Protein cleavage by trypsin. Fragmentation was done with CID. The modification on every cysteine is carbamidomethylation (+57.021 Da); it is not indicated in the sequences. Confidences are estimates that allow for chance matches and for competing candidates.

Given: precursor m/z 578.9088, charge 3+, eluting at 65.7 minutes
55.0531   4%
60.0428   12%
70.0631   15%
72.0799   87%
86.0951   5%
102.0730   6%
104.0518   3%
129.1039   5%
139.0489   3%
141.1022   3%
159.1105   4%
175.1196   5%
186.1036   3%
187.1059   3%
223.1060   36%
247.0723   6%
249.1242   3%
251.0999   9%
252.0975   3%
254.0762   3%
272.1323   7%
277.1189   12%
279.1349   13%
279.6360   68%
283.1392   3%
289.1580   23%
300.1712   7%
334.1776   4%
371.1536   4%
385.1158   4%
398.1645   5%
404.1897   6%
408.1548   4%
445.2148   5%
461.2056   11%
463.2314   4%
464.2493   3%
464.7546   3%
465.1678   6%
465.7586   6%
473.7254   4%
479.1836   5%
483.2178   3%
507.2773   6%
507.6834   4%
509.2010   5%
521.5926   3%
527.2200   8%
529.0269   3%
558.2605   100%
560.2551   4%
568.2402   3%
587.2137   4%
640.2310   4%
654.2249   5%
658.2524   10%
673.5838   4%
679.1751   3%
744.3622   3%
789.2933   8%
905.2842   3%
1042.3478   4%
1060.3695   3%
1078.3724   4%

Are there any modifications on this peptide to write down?
No.

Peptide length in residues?
A total of 15 residues.

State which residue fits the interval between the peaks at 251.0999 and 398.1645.
The gap comes to 147.0646. The residue that fits is phenylalanine (F), residue mass 147.0684.

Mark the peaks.
y5	558.2605
Imm-V	72.0799
y5 2+	279.6360
a2	223.1060
y2	289.1580
Imm-P	70.0631
int(FE)	277.1189
y4	461.2056
b5	658.2524
b2	251.0999
b6	789.2933
b4	527.2200
y2-NH3	272.1323
y3	404.1897
int(MD)	247.0723
b3	398.1645
y1	175.1196
b4-H2O	509.2010
int(FEM)	408.1548
b9	1078.3724
int(SV-CO)	159.1105
b5-H2O	640.2310
int(SV)	187.1059
b9-H2O	1060.3695
y7	744.3622
int(FE-CO)	249.1242
Imm-M	104.0518

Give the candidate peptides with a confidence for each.
SYFEMMDSSVPGDNR
Match probability: 99%

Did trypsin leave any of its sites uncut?
Missed cleavages: none.

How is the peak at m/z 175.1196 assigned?
m/z 175.1196 is identified as y1, representing the last residue (R), charge 1+.